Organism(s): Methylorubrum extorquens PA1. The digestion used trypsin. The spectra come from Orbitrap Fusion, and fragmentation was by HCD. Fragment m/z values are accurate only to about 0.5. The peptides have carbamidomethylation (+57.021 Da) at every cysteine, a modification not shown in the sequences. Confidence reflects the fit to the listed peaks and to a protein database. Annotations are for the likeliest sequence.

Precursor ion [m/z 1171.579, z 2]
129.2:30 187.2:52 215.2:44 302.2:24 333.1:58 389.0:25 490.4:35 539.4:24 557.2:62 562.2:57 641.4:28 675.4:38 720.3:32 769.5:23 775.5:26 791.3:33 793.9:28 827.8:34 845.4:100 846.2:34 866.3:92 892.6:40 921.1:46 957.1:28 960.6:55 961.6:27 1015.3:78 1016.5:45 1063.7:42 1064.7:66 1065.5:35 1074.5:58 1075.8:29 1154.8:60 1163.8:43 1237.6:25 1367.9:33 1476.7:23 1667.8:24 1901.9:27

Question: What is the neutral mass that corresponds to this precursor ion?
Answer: 2341.143 Da = 2 × (m/z − 1.00728).

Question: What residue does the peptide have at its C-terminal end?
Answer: That is lysine (K).

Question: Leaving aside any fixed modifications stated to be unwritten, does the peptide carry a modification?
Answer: No, nothing to report.

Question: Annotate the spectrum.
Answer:
* 333.1 = y3
* 562.2 = y5
* 675.4 = y6
* 845.4 = y8
* 960.6 = y9
* 1074.5 = y10
* 1237.6 = y11
* 1015.3 = y17++
* 1064.7 = y18++
* 215.2 = b2
* 557.2 = b5
* 720.3 = b6
* 1667.8 = b14
* 129.2 = y1-H2O
* 1476.7 = y13-NH3
* 539.4 = b5-H2O
* 187.2 = a2
* 846.2 = y8 iso1
* 961.6 = y9 iso1

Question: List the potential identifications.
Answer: TLVKDYEQQYNDGLITQGEK, probability 99%

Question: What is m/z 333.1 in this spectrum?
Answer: That peak, m/z 333.1, is y3: the last 3 residues (GEK), charge 1+.

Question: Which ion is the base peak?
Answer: That's y8 at m/z 845.4, in other words the last 8 residues (GLITQGEK), charge 1+.